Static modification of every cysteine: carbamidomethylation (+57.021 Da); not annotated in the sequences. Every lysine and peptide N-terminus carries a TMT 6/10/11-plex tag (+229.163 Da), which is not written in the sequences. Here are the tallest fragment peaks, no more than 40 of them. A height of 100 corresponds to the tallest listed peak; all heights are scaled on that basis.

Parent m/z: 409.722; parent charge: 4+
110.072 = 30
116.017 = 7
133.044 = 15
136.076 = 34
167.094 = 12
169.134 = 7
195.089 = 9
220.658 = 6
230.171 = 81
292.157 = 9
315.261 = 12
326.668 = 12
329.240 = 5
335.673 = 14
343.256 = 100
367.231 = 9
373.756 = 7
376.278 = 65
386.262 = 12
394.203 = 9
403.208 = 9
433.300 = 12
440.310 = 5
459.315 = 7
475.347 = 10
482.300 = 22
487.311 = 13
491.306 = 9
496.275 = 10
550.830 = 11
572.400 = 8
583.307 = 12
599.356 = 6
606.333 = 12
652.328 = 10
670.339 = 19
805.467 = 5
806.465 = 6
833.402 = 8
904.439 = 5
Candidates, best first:
1. HTDSYACPVK | 99%
Formula: C66[13C]8H116N16[15N]2O21S
Calculated monoisotopic mass: 1634.8492 Da
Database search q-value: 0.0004
Protein match: DEAD/DEAH box helicase domain protein (Dhaf_3073, B8G035)
Location: 489-498
Taxon: Desulfitobacterium hafniense
Ion assignments: 376.278 -> y1, 475.347 -> y2, 572.400 -> y3, 367.231 -> b1, 583.307 -> b3, 292.157 -> b3^2+, 670.339 -> b4, 335.673 -> b4^2+, 833.402 -> b5, 904.439 -> b6, 652.328 -> b4-18, 326.668 -> b4-18^2+, 110.072 -> imm(H), 133.044 -> imm(C(cam)), 136.076 -> imm(Y), 230.171 -> whole tag

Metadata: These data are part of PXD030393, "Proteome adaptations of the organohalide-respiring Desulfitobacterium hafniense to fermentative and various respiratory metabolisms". Taxon: Desulfitobacterium hafniense DCB-2. Experimental condition: strain: DCB-2; material: cells; extract: OFF-Gel peptide fraction; fraction: 09. For digestion, trypsin was used. MS/MS on Orbitrap Fusion Lumos, fragmentation by HCD.